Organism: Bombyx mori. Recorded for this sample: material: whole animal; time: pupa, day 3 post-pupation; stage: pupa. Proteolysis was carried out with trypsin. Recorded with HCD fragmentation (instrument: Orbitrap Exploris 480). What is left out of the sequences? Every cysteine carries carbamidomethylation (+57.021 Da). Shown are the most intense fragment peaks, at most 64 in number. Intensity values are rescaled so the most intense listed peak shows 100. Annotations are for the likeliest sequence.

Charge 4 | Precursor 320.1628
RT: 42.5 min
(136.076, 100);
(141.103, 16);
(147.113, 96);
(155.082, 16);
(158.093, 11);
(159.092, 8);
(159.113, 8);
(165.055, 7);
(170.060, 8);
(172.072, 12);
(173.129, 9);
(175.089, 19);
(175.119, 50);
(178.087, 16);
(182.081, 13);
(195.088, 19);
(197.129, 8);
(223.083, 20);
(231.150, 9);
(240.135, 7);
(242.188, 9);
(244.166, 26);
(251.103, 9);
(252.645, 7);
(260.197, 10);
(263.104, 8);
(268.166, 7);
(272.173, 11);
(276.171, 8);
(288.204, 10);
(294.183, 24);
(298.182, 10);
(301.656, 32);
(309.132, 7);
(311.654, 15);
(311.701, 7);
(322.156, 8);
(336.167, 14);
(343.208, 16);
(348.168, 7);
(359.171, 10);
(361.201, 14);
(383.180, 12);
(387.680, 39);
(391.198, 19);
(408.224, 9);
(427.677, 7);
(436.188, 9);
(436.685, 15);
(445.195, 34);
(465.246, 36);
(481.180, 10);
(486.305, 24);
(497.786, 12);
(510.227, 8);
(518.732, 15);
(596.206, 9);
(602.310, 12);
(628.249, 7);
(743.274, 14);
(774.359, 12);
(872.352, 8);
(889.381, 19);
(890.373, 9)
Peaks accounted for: 147.113 y1; 294.183 y2; 408.224 y3; 465.246 y4; 602.310 y5; 301.656 y5 2+; 359.171 y6 2+; 774.359 y7; 387.680 y7 2+; 889.381 y8; 445.195 y8 2+; 518.732 y9 2+; 242.188 b2; 252.645 b4 2+; 276.171 y2-H2O; 391.198 y3-NH3; 872.352 y8-NH3; 436.188 y8-H2O 2+; 436.685 y8-NH3 2+; 309.132 int(HGN)
Leading candidate: LKFDGDHGNFK [99%]
Modifications: none
Formula: C58H84N16O17
Share of listed intensity explained: 40%
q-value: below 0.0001
Taxon: Bombyx mori